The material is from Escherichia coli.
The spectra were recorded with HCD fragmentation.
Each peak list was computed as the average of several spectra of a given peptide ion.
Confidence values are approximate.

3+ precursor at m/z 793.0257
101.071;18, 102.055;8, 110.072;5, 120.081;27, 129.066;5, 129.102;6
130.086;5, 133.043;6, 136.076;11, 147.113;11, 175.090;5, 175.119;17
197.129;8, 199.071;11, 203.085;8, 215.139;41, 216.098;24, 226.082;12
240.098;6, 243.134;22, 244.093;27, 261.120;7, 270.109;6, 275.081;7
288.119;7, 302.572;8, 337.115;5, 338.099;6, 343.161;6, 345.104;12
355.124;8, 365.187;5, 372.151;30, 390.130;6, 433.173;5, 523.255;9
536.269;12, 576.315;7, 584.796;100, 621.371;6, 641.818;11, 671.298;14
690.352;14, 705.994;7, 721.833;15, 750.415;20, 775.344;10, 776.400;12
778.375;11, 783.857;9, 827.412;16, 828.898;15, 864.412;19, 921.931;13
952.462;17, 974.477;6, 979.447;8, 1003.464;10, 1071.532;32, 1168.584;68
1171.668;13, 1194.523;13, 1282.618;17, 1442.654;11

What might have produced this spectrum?
1. NEQYDATLC[Carbamidomethyl]NPPFHNSATAAR - 99%

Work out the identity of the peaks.
101.071 [immonium Q], 102.055 [immonium E], 110.072 [immonium H], 120.081 [immonium F], 133.043 [immonium C(cam)], 136.076 [immonium Y], 175.119 [y(1)], 197.129 [int TL-H2O], 215.139 [int TL], 216.098 [a(2)], 226.082 [b(2)-H2O], 244.093 [b(2)], 270.109 [int DAT-H2O], 275.081 [int C[Carbamidomethyl]N], 288.119 [int DAT], 355.124 [b(3)-NH3], 372.151 [b(3)], 536.269 [y(10)++], 576.315 [y(6)], 584.796 [y(11)++], 641.818 [y(12)++], 690.352 [y(7)], 721.833 [y(13)++], 778.375 [y(14)++], 827.412 [y(8)], 828.898 [y(15)++], 864.412 [y(16)++], 921.931 [y(17)++], 974.477 [y(9)], 1003.464 [y(18)++], 1071.532 [y(10)], 1168.584 [y(11)], 1282.618 [y(12)], 1442.654 [y(13)]

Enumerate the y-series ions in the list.
y1, y6, y7, y8, y9, y10, y11, y12, y13, y14, y15, y16, y17 and y18.